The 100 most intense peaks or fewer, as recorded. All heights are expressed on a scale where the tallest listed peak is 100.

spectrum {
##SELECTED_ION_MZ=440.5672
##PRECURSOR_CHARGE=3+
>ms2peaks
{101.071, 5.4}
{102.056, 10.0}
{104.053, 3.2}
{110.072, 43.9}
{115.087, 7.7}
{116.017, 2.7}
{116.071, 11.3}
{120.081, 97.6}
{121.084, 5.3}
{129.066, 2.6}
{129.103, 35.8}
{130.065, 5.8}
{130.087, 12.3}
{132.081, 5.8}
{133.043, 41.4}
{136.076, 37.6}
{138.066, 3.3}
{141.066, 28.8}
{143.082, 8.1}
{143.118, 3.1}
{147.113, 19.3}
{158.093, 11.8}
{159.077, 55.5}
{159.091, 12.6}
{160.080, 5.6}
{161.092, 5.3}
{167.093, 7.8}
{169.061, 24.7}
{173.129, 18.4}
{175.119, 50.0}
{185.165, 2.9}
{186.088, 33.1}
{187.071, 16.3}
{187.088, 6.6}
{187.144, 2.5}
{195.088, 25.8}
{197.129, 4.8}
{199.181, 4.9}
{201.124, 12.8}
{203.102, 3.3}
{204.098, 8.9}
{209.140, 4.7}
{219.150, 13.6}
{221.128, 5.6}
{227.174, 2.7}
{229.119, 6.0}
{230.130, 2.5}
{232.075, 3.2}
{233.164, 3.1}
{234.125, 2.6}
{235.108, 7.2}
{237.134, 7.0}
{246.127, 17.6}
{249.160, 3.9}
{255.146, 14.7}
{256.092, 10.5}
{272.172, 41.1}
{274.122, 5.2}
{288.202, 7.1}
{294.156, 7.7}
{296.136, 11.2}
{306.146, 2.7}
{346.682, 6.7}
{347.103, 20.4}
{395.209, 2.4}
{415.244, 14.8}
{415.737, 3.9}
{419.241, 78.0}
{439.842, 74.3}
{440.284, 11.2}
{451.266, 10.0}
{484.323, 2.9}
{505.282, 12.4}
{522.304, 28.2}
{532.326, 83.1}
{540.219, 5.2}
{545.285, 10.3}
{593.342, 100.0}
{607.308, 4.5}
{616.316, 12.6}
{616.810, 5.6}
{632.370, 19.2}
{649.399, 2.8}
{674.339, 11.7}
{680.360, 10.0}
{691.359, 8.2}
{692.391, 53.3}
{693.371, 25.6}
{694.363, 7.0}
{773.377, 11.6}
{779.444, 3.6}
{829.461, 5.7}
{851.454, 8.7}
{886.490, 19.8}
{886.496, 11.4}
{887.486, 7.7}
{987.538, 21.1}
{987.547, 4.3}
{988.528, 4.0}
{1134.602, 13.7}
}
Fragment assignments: 175.119 y_1; 288.202 y_2; 451.266 y_3; 522.304 y_4; 593.342 y_5; 829.461 y_7; 886.490 y_8; 987.538 y_9; 1134.602 y_10; 186.088 b_2; 505.282 y_4-NH3; 616.316 y_11-NH3 2+; 169.061 b_2-NH3; 158.093 a_2; 294.156 int. GHV; 296.136 int. TGH; 306.146 int. FTG; 110.072 imm. H; 120.081 imm. F; 136.076 imm. Y; 121.084 imm. F M+1; 887.486 y_8 M+1
What it could be:
* ANFTGHVAAYLR (prob. 99%)
Calculated monoisotopic mass: 1318.6782 Da | Matched intensity: 35% | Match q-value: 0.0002 | From protein: C2 NT-type domain-containing protein (Tb08.10J17.430, Q581A4) | Species: Trypanosoma brucei

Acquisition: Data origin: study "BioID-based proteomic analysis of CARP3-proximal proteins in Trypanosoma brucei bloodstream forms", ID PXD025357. Taxon: Trypanosoma brucei. Peptides were generated by digestion with trypsin. Spectrometer: Q Exactive. Note that fragments of known charge are reported as if singly charged.